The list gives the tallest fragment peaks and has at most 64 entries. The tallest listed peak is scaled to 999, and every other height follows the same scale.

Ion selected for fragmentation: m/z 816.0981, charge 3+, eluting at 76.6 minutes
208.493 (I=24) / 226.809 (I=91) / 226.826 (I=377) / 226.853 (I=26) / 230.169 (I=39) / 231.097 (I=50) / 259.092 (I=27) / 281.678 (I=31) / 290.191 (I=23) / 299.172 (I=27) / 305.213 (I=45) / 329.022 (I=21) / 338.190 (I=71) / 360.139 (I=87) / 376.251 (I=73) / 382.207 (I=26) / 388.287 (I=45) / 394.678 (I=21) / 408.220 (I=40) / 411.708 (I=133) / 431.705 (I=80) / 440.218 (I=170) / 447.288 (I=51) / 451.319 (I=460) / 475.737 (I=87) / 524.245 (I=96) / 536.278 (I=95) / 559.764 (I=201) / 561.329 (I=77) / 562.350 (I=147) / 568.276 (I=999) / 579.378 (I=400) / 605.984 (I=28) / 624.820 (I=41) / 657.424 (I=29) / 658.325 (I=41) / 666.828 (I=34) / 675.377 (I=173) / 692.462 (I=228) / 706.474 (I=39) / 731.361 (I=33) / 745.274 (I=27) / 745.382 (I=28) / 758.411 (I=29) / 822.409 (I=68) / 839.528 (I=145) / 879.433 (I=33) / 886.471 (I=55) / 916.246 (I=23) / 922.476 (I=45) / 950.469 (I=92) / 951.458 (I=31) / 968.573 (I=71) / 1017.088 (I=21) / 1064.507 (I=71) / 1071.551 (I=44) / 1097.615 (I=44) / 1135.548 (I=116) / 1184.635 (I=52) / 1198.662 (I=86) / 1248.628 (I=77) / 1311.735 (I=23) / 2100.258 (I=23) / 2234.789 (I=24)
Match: (+304.21)-AANNM(+15.99)GANALTEEFLQK(+304.21)
Conf.: 75%
Other candidates: (+304.21)-AANNM(+15.99)GANAITEEFLQK(+304.21) 20%
I/L variants: identical fragment masses.
Observed mass: 2445.272 Da
Marked peaks under the best match:
231.097: int. TE
259.092: int. EE
281.678: y2-NH3^2
290.191: y2^2
299.172: int. NAL
305.213: tag ion
360.139: int. TEE
376.251: b1
447.288: b2
451.319: y1
561.329: b3
562.350: y2-NH3
579.378: y2
675.377: b4
692.462: y3
758.411: b5-CH4SO
822.409: b5
839.528: y4
879.433: b6
886.471: y13^2
922.476: a7
950.469: b7
968.573: y5
1064.507: b8
1071.551: b9-CH4SO
1097.615: y6
1135.548: b9
1184.635: b10-CH4SO
1198.662: y7
1248.628: b10
1311.735: y8

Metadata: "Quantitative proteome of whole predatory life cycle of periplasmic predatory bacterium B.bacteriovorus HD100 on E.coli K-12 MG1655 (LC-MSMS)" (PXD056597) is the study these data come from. The sample material stems from Bdellovibrio bacteriovorus HD100. For digestion, trypsin was used. Measurements were performed with Orbitrap Fusion Lumos as the instrument.